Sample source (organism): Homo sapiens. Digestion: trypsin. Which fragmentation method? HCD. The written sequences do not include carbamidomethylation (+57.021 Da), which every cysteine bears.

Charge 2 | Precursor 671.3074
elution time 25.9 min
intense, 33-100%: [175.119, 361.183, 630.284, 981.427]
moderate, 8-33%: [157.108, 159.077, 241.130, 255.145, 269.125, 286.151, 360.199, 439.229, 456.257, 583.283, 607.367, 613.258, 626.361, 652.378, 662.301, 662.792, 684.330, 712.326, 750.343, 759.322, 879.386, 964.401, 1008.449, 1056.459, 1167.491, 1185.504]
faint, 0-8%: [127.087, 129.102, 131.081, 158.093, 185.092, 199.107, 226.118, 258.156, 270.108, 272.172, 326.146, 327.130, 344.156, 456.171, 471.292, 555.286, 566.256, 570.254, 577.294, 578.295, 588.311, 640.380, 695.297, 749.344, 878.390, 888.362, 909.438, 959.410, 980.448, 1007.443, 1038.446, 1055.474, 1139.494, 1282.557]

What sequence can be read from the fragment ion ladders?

The neutral mass is 1340.600 Da for the 2+ precursor at m/z 671.3074.

y series from the C-terminal end, starting value H2O + H+ (19.018):
y1 175.119: +156.101 = R
y? 361.183: +186.064 = perhaps W, or A + D, or E + G (order unknown)
y? 630.284: +269.101 = an unassigned stretch
y? 759.322: +129.038 = a gap consistent with E
y? 888.362: +129.040 = E
y? 959.410: +71.048 = A
y? 1056.459: +97.049 = P
y? 1185.504: +129.045 = E
From: last y ion; to: whole peptide (MH+); difference: 156.10 = R

b-ion ladder, read starting at the N-terminus, from a single proton (1.007):
b2 286.151: +285.144 = perhaps E + R, or V + W (order unknown)
b? 583.283: +297.132 = an unassigned stretch
b? 712.326: +129.043 = a gap consistent with E
b? 981.427: +269.101 = an unassigned stretch
b? 1038.446: +57.019 = G
b? 1167.491: +129.045 = E
From the last b ion up to MH+ less water: 156.11 = R

Putting the steps together: REPAE<129.043><269.101>GER. This is not a full sequence.

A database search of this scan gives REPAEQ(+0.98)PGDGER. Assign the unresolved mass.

Q(+0.98) weighs 129.043, for the gap of 129.043.
PGD weighs 269.101, for the gap of 269.101.
Total: 1340.596 Da calculated, 1340.600 Da from the precursor.

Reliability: confident, 99%
Peak identities:
ion	m/z
y1-H2O+	157.11
y1-NH3+	158.09
y1+	175.12
a2+	258.16
b2-NH3+	269.13
internal PGD	270.11
b2+	286.15
internal PGDG	327.13
y3-NH3+	344.16
y3+	361.18
internal PGDGE	456.17
a5+	555.29
b5-NH3+	566.26
b5+	583.28
y6-NH3+	613.26
y6+	630.28
precursor-H2O++	662.30
precursor-NH3++	662.79
a6+	684.33
b6-NH3+	695.30
b6+	712.33
y7+	759.32
y8+	888.36
y9+	959.41
b9-NH3+	964.40
b9+	981.43
b10+	1038.45
y10+	1056.46
a11+	1139.49
b11+	1167.49
y11+	1185.50